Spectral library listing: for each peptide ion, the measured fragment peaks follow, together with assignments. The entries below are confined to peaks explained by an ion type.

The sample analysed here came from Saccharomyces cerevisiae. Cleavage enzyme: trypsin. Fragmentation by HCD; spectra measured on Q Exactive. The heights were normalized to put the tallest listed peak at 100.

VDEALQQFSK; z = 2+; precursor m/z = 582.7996
#1 215.103	100 (b2+)
#2 86.097	81 (L/I immonium)
#3 187.107	77 (a2+)
#4 129.101	66 (y1-H2O+)
#5 84.081	61 (K-NH3 immonium)
#6 1065.510	55 (y9+)
#7 950.488	50 (y8+)
#8 637.324	48 (y5+)
#9 316.113	44 (internal-DEA)
#10 821.451	42 (y7+)
#11 344.143	39 (b3+)
#12 147.112	39 (y1+)
#13 750.405	38 (y6+)
#14 620.303	37 (y5-NH3+)
#15 234.144	33 (y2+)
#16 381.210	31 (y3+)
#17 245.075	20 (internal-DE)
#18 509.269	17 (y4+)
#19 120.081	14 (F immonium)
#20 130.086	12 (y1-NH3+)
#21 102.055	12 (E immonium)
#22 257.123	10 (internal-QQ)
Certainty: very strong, 99%

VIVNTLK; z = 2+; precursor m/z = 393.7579
#1 86.097	100 (L/I immonium)
#2 185.164	95 (a2+)
#3 72.081	87 (V immonium)
#4 574.355	67 (y5+)
#5 213.159	23 (b2+)
#6 315.164	14 (internal-VNT)
#7 475.285	11 (y4+)
#8 687.439	11 (y6+)
#9 129.102	9 (y1-H2O+)
#10 147.112	9 (y1+)
#11 361.243	9 (y3+)
#12 297.155	7 (internal-VNT-H2O)
#13 84.081	7 (K-NH3 immonium)
#14 260.196	6 (y2+)
#15 130.086	5 (y1-NH3+)
#16 428.248	3 (internal-IVNT)
#17 214.118	3 (internal-VN)
#18 187.144	3 (internal-TL-CO)
#19 329.184	2 (internal-NTL)
#20 74.061	2 (T immonium)
#21 215.138	2 (internal-TL)
Certainty: very strong, 99%

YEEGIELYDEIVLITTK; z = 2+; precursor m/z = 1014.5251
#1 1194.658	100 (y10+)
#2 1436.777	90 (y12+)
#3 293.112	73 (b2+)
#4 349.208	66 (y3+)
#5 1307.743	60 (y11+)
#6 265.118	53 (a2+)
#7 479.175	49 (b4+)
#8 1031.590	29 (y9+)
#9 575.377	25 (y5+)
#10 462.289	24 (y4+)
#11 1606.881	18 (y14+)
#12 300.154	18 (internal-EGI)
Certainty: very strong, 99%

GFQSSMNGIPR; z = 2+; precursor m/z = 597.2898
#1 861.423	100 (y8+)
#2 177.102	88 (a2+)
#3 272.171	74 (y2+)
#4 101.071	64 (Q immonium)
#5 120.081	53 (F immonium)
#6 486.237	44 (y9-H2O++)
#7 774.394	41 (y7+)
#8 84.045	36 (Q-NH3 immonium)
#9 86.097	35 (L/I immonium)
#10 205.097	34 (b2+)
#11 556.318	31 (y5+)
#12 442.275	26 (y4+)
#13 687.357	24 (y6+)
#14 255.144	23 (y2-NH3+)
#15 175.118	22 (y1+)
#16 989.471	12 (y9+)
#17 972.451	9 (y9-NH3+)
#18 385.256	8 (y3+)
#19 216.099	8 (internal-QS)
#20 333.156	7 (b3+)
Certainty: very strong, 99%